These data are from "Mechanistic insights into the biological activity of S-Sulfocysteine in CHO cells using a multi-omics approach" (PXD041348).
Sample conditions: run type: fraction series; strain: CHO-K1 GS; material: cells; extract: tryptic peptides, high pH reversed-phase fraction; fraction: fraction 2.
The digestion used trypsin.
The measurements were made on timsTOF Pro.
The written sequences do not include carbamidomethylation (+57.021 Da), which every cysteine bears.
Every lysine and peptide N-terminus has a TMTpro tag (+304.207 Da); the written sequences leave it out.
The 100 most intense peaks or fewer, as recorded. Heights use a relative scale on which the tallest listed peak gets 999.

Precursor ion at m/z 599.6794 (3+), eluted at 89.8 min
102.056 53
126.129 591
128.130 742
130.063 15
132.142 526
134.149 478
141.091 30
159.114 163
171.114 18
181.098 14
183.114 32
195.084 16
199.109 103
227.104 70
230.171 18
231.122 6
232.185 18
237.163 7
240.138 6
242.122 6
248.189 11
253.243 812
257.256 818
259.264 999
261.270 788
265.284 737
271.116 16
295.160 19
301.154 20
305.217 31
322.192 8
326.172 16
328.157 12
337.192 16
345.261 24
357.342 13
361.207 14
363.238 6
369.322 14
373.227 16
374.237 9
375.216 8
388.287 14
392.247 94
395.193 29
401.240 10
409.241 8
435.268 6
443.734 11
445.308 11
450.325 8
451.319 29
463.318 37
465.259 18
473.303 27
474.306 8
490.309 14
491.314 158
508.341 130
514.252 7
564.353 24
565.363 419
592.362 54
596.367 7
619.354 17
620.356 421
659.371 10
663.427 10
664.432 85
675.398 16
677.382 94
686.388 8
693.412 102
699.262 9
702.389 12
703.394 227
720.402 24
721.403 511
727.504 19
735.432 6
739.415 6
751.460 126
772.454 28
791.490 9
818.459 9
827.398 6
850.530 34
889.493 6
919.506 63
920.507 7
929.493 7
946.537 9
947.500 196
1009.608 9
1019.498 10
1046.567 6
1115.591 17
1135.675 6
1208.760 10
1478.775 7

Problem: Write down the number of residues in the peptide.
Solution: Length: 12 residues.

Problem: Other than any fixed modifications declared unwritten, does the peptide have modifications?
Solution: Nope.

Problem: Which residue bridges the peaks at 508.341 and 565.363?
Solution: Here the gap is 57.022, a match for glycine (G) with its residue mass of 57.021.

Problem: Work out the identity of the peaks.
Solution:
102.056 Imm-E
126.129 reporter ion
128.130 reporter ion
132.142 reporter ion
134.149 reporter ion
326.172 internal PEV
392.247 b1+
451.319 y1+
463.318 a2+
473.303 b2-H2O+
474.306 b2-H2O+ isotope
491.314 b2+
508.341 y2+
565.363 y3+
592.362 a3+
620.356 b3+
664.432 y4+
693.412 a4+
703.394 y11++
721.403 b4+
751.460 y5+
818.459 b5+
850.530 y6+
919.506 a6+
920.507 a6+ isotope
929.493 b6-H2O+
947.500 b6+
1046.567 b7+
1115.591 b8-H2O+

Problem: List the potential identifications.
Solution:
1. SVETPEVSVGGK | 99%

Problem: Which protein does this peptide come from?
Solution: Neuroblast differentiation-associated protein AHNAK isoform X20 (Ahnak, A0A9J7GVT0), residues 4686 to 4697 (other genes whose proteins hold it: 1).